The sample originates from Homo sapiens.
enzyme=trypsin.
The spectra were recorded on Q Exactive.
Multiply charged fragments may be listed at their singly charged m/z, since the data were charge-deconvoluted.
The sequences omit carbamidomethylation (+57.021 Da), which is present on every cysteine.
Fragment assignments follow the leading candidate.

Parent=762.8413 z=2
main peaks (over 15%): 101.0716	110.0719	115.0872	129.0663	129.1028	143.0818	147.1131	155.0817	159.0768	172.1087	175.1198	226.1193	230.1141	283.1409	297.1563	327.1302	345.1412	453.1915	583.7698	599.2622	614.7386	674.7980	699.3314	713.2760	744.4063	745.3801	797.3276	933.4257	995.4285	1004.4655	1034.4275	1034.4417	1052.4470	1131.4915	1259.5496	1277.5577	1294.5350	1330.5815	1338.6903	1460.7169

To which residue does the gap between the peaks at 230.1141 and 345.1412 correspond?
The residue matching the gap of 115.0271 is aspartate (D), residue mass 115.0269.

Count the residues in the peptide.
The peptide is 16 residues long.

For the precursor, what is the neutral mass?
1523.668 Da, found by subtracting 1.00728 from the m/z and multiplying the difference by 2.

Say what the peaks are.
101.07 -> a2+ | 110.07 -> imm H | 115.09 -> internal-AA-CO | 129.07 -> b2+ | 143.08 -> internal-AA | 155.08 -> internal-GP | 159.08 -> y2-H2O+ | 226.12 -> internal-PQ | 230.11 -> b3+ | 283.14 -> internal-GPQ | 297.16 -> internal-PQA | 327.13 -> b4-H2O+ | 345.14 -> b4+ | 453.19 -> internal-PSHM | 674.80 -> b14++ | 797.33 -> b8+ | 995.43 -> b10+ | 1034.44 -> b11-H2O+ | 1052.45 -> b11+ | 1131.49 -> b12-H2O+ | 1259.55 -> b13-H2O+ | 1277.56 -> b13+ | 1330.58 -> b14-H2O+

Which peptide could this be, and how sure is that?
AGTDPSHMPTGPQAAS
Reliability: high, 99%

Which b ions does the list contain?
b2, b3, b4, b8, b10, b11, b13 and b14.

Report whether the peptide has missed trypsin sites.
None present.

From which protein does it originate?
Myb-binding protein 1A (MYBBP1A, Q9BQG0), residues 952 to 967.

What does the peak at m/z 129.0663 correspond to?
Peak at m/z 129.0663, assigned b2+: the first 2 residues (AG), charge 1+.